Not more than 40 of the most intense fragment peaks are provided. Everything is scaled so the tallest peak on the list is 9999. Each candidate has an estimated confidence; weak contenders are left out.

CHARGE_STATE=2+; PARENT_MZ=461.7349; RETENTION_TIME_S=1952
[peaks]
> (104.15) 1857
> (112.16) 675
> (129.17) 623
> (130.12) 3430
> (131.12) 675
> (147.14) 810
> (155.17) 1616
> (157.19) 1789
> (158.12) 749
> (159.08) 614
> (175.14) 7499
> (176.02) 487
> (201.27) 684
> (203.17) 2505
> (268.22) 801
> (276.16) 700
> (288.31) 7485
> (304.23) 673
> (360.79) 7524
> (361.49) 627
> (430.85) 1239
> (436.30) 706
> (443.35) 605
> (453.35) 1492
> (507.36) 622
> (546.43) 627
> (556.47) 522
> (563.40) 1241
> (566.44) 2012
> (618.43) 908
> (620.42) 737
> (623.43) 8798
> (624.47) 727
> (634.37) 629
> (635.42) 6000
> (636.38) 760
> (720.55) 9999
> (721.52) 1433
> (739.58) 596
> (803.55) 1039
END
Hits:
  TTPGLYDR | 99%
PTMs: none
Theoretical neutral mass: 921.4556 Da
Precursor mass error: -0.4 ppm
Intensity explained: 55%
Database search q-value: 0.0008
From protein: UvrABC system protein A (uvrA, Q46577)
Position in protein: 706-713
Organism: Deinococcus radiodurans
Observed mass: 921.455 Da
Residues the ladder does not order: Y6-R8
Explained peaks:
ion	m/z
y3 +YDR	453.35
y4 +L	566.44
y5 +G	623.43
y6 +P	720.55
y6++	360.79
b2 +TT	203.17
y1-H2O	157.19
y3-NH3	436.30
y7-H2O	803.55
y1 or a2	175.14
y5 iso1	624.47
y6 iso1	721.52

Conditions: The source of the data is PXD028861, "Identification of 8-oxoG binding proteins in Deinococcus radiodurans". The sample under study is from Deinococcus radiodurans R1 = ATCC 13939 = DSM 20539. Recorded for this sample: strain: R1 (ATCC 13939); material: whole-cell lysate; genotype: wild type; treatment: 8-oxoG-modified RNA bait; medium: TGY; time: harvested at OD600 0.8; extract: RNA affinity pull-down eluate. Enzymatic digestion was performed using trypsin. Ion dissociation was performed by HCD. Low-resolution MS/MS; allow 0.5 m/z on fragment masses.